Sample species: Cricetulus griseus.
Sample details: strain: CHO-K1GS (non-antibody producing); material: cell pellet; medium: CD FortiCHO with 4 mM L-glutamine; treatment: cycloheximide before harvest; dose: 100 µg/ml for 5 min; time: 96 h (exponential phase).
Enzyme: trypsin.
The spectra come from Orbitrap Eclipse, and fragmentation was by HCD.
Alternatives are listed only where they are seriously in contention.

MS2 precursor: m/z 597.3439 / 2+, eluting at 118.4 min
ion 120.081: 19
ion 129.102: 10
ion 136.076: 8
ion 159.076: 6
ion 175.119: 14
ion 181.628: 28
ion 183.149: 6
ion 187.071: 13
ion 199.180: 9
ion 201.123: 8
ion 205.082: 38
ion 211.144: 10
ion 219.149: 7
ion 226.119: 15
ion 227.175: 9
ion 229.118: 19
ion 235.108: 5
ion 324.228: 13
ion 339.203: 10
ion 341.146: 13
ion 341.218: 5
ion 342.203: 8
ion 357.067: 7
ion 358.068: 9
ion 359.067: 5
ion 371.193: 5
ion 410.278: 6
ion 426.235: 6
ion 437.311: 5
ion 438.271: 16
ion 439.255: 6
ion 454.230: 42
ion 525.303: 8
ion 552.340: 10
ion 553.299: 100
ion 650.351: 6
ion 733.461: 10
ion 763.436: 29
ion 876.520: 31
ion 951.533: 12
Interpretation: DPQLVPILIDA
Posterior probability: 0.99
Mods: none
Theoretical neutral mass: 1192.6703 Da
Precursor mass error: +2.4 ppm
Intensity explained: 73%
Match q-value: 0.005
Order not fixed by the main ion series: D1-Q3, D10-A11
Fragment matches: b5 = 553.30, b4 = 454.23, y2 = 205.08, b8 = 876.52, b7 = 763.44, ID internal = 229.12, PQLV internal = 438.27, PQ internal = 226.12, PIL internal = 324.23, y2-H2O = 187.07, b3 = 341.15, PQL internal = 339.20, PI internal = 211.14, PILID internal = 552.34, IL-CO internal = 199.18, IL internal = 227.18, ID-CO internal = 201.12, LID internal = 342.20, a5 = 525.30, a4 = 426.24, b6 = 650.35, PI-CO internal = 183.15, PILI internal = 437.31, QLV internal = 341.22